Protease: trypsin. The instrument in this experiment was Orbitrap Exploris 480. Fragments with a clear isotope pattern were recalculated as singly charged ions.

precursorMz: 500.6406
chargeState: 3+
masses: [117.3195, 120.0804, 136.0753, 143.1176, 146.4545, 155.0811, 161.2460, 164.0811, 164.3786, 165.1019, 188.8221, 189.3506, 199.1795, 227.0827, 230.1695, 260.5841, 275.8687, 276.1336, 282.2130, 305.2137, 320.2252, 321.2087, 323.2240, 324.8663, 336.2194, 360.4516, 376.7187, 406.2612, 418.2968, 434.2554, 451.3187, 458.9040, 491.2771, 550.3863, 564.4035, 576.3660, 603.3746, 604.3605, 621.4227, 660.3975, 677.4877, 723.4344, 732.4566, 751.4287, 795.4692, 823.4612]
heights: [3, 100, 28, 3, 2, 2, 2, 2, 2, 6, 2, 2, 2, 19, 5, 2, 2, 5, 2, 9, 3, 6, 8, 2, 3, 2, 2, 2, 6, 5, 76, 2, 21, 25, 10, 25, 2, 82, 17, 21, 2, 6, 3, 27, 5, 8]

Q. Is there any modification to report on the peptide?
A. The answer is yes: a TMTpro tag on the N-terminus and a TMTpro tag on K8.

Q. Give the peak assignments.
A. 120.0804 = immonium F; 276.1336 = internal FQ; 305.2137 = whole tag; 406.2612 = a1; 434.2554 = b1; 451.3187 = y1; 491.2771 = b2; 550.3863 = y2; 576.3660 = a3; 604.3605 = b3; 621.4227 = y3; 723.4344 = a4; 732.4566 = y4-NH3; 751.4287 = b4

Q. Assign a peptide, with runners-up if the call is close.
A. (tmtpro)-EGLFQAVK(tmtpro), probability 99%

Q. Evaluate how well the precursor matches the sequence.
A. The deviation from the calculated m/z of 500.6408 is -0.3 ppm.

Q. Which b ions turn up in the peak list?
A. b1, b2, b3 and b4.